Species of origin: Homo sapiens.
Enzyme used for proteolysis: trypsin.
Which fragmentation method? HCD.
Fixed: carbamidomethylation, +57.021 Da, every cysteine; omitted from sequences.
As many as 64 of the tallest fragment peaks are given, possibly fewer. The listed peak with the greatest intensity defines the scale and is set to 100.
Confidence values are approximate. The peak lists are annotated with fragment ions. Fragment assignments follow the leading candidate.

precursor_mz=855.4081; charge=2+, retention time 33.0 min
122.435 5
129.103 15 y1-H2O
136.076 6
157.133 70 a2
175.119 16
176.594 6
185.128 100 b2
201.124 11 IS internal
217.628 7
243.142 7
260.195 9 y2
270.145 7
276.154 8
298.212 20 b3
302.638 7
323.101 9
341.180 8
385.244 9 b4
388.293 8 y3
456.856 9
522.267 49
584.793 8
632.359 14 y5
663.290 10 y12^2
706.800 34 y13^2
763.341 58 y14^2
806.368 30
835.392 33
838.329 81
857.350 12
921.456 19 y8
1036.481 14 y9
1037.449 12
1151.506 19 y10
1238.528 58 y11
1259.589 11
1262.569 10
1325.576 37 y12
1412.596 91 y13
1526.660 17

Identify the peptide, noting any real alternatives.
AIISSSDDSSDEDKLK
Chance of being right: 99%
Also possible: n/a

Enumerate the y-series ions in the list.
y2, y3, y5, y8, y9, y10, y11, y12, y13 and y14.